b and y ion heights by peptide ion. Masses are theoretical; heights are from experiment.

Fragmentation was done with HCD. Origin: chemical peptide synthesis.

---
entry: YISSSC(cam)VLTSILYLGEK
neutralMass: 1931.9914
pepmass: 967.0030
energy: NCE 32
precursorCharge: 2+
Mz: [147.113, 276.155, 277.155, 333.177, 364.187, 446.261, 451.219, 538.251, 609.324, 722.408, 797.350, 835.492, 910.434, 922.524, 1023.572, 1136.656, 1235.725, 1395.755, 1482.787, 1569.819, 1656.851, 1657.851]
int: [110, 49, 631, 414, 175, 468, 17, 25, 554, 474, 55, 192, 18, 479, 799, 999, 376, 310, 211, 166, 459, 123]
ann: ["y1", "y2", "b2", "y3", "b3", "y4", "b4", "b5", "y5", "y6", "b7", "y7", "b8", "y8", "y9", "y10", "y11", "y12", "y13", "y14", "y15", "b15"]

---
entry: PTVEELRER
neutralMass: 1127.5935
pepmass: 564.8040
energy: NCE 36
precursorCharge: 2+
Mz: [175.119, 199.108, 287.177, 298.176, 304.162, 351.698, 416.220, 427.219, 460.263, 465.754, 516.278, 573.347, 702.389, 825.446, 831.432, 930.500, 954.489, 1031.548]
int: [999, 770, 252, 72, 127, 189, 64, 143, 57, 289, 546, 186, 229, 216, 258, 256, 329, 313]
ann: ["y1", "b2", "y4 2+", "b3", "y2", "y5 2+", "y6 2+", "b4", "y3", "y7 2+", "y8 2+", "y4", "y5", "b7", "y6", "y7", "b8", "y8"]

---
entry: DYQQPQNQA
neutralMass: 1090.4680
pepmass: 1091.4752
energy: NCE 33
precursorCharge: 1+
Mz: [218.114, 279.098, 332.156, 407.156, 460.215, 535.215, 557.268, 632.267, 685.326, 760.326, 874.369, 1002.428]
int: [22, 95, 234, 158, 53, 97, 999, 21, 19, 15, 21, 14]
ann: ["y2", "b2", "y3", "b3", "y4", "b4", "y5", "b5", "y6", "b6", "b7", "b8"]

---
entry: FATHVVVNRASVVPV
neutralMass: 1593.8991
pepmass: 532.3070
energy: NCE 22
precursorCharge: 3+
Mz: [118.086, 215.139, 219.113, 314.207, 320.160, 328.182, 457.219, 512.788, 548.307, 556.288, 591.823, 641.357, 655.356, 690.891, 754.425, 1182.638, 1281.706]
int: [2, 678, 2, 14, 1, 1, 6, 4, 9, 14, 39, 305, 5, 999, 2, 1, 4]
ann: ["y1", "y2", "b2", "y3", "b3", "b6 2+", "b4", "b9 2+", "b10 2+", "b5", "b11 2+", "b12 2+", "b6", "b13 2+", "b7", "b11", "b12"]

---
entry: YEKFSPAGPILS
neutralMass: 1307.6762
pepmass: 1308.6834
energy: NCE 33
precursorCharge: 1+
Mz: [219.134, 293.113, 421.208, 429.271, 486.292, 557.329, 568.277, 654.382, 655.309, 741.414, 752.361, 823.398, 880.420, 888.483, 977.473, 1016.578, 1090.557, 1145.620, 1203.641]
int: [59, 142, 109, 269, 197, 23, 307, 999, 375, 216, 57, 129, 159, 13, 20, 99, 109, 20, 106]
ann: ["y2", "b2", "b3", "y4", "y5", "y6", "b4", "y7", "b5", "y8", "b6", "b7", "b8", "y9", "b9", "y10", "b10", "y11", "b11"]

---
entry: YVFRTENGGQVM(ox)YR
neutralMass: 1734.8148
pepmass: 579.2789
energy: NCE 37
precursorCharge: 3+
Mz: [175.119, 263.139, 338.182, 485.218, 566.309, 584.286, 663.815, 712.345, 737.349, 769.366, 786.883, 796.399, 826.388, 910.442, 1024.485]
int: [694, 470, 431, 684, 67, 779, 103, 214, 999, 125, 297, 310, 80, 101, 311]
ann: ["y1", "b2", "y2", "y3", "b4", "y4", "y11 2+", "y5", "y12 2+", "y6", "y13 2+", "b6", "y7", "b7", "b9"]

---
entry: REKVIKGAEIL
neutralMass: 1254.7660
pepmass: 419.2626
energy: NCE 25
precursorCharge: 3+
Mz: [132.102, 245.186, 257.161, 286.151, 313.703, 377.750, 406.261, 414.246, 441.780, 506.301, 513.314, 562.843, 626.398, 630.382, 743.466, 754.493, 811.515, 882.552, 1011.595]
int: [297, 30, 7, 4, 4, 21, 6, 13, 31, 695, 18, 999, 37, 5, 6, 35, 4, 9, 6]
ann: ["y1", "y2", "b4 2+", "b2", "b5 2+", "b6 2+", "b7 2+", "b3", "b8 2+", "b9 2+", "b4", "b10 2+", "b5", "y6", "y7", "b6", "b7", "b8", "b9"]

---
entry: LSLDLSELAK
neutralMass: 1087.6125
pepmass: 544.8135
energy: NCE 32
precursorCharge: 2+
Mz: [147.113, 201.123, 218.150, 314.207, 331.234, 429.234, 444.755, 460.277, 547.309, 660.393, 758.393, 775.420, 871.477, 888.504, 975.536]
int: [72, 642, 109, 14, 142, 91, 10, 77, 350, 512, 51, 999, 10, 941, 930]
ann: ["y1", "b2", "y2", "b3", "y3", "b4", "y8 2+", "y4", "y5", "y6", "b7", "y7", "b8", "y8", "y9"]

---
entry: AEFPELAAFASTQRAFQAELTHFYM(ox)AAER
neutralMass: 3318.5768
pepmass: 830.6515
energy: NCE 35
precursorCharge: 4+
Mz: [175.119, 201.087, 348.155, 445.208, 446.236, 520.735, 571.258, 593.271, 627.800, 687.335, 756.334, 758.364, 758.372, 782.043, 854.745, 855.424, 878.424, 903.403, 916.118, 959.133, 976.477, 991.484, 1040.462, 1140.568, 1172.561, 1246.095, 1282.632]
int: [270, 999, 141, 28, 71, 209, 102, 70, 42, 69, 200, 107, 107, 53, 188, 342, 255, 203, 198, 98, 109, 208, 126, 123, 114, 90, 129]
ann: ["y1", "b2", "b3", "b4", "y4", "y8 2+", "y9 2+", "y5", "y10 2+", "b6", "y6", "y19 3+", "b7", "y20 3+", "y22 3+", "b23 3+", "y23 3+", "y7", "y24 3+", "y25 3+", "b9", "y26 3+", "y8", "b21 2+", "y20 2+", "y21 2+", "b23 2+"]

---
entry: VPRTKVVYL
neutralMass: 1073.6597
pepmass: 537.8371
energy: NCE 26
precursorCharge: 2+
Mz: [132.102, 197.128, 295.165, 341.224, 353.230, 390.758, 394.234, 439.777, 472.290, 488.303, 582.372, 681.441, 722.445, 780.509, 878.546, 975.599]
int: [114, 10, 709, 64, 24, 230, 49, 7, 999, 109, 75, 316, 7, 863, 11, 30]
ann: ["y1", "b2", "y2", "b6 2+", "b3", "b7 2+", "y3", "y7 2+", "b8 2+", "y8 2+", "b5", "b6", "y6", "b7", "y7", "y8"]

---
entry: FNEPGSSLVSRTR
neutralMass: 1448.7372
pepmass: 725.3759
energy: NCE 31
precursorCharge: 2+
Mz: [175.119, 262.119, 276.167, 391.161, 409.746, 432.268, 453.262, 481.773, 519.300, 530.299, 594.820, 618.368, 632.267, 651.842, 818.484, 832.384, 962.538, 1059.591, 1174.585, 1188.633, 1275.633]
int: [70, 211, 29, 103, 8, 6, 12, 9, 20, 999, 100, 15, 8, 73, 17, 7, 14, 96, 14, 9, 21]
ann: ["y1", "b2", "y2", "b3", "y7 2+", "y3", "y8 2+", "y9 2+", "y4", "y10 2+", "y11 2+", "y5", "b6", "y12 2+", "y7", "b8", "y9", "y10", "b11", "y11", "b12"]

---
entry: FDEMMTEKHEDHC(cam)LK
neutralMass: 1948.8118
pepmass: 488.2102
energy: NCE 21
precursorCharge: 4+
Mz: [147.113, 263.103, 336.660, 392.145, 469.711, 520.232, 533.759, 563.246, 598.280, 601.588, 648.804, 714.324, 779.844]
int: [69, 199, 36, 29, 46, 114, 68, 437, 82, 999, 145, 102, 57]
ann: ["y1", "b2", "y5 2+", "b3", "y7 2+", "y12 3+", "y8 2+", "y13 3+", "y9 2+", "y14 3+", "y10 2+", "y11 2+", "y12 2+"]

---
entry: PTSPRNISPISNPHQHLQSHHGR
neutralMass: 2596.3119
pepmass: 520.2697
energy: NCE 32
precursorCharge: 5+
Mz: [199.108, 232.140, 369.199, 383.714, 427.230, 445.226, 512.251, 582.296, 593.290, 618.808, 626.331, 667.335, 721.349, 724.356, 767.872, 824.414, 853.453, 971.492]
int: [437, 263, 404, 287, 517, 848, 629, 462, 478, 619, 345, 999, 419, 260, 979, 297, 460, 363]
ann: ["b2", "y2", "y3", "b7 2+", "b8 2+", "y11 3+", "y13 3+", "y15 3+", "y5", "y10 2+", "b17 3+", "y11 2+", "y6", "y12 2+", "y13 2+", "y14 2+", "b8", "y8"]

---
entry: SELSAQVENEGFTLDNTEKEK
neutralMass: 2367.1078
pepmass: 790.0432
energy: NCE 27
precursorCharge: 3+
Mz: [147.113, 217.082, 276.155, 330.166, 404.250, 417.198, 488.235, 533.293, 748.384, 762.862, 827.384, 863.411, 876.918, 940.947, 976.466, 1019.982, 1076.524, 1077.542, 1281.632]
int: [108, 999, 77, 338, 73, 151, 66, 72, 192, 253, 620, 160, 494, 394, 643, 962, 470, 404, 96]
ann: ["y1", "b2", "y2", "b3", "y3", "b4", "b5", "y4", "y6", "y13 2+", "y14 2+", "y7", "y15 2+", "y16 2+", "y17 2+", "y18 2+", "y19 2+", "y9", "y11"]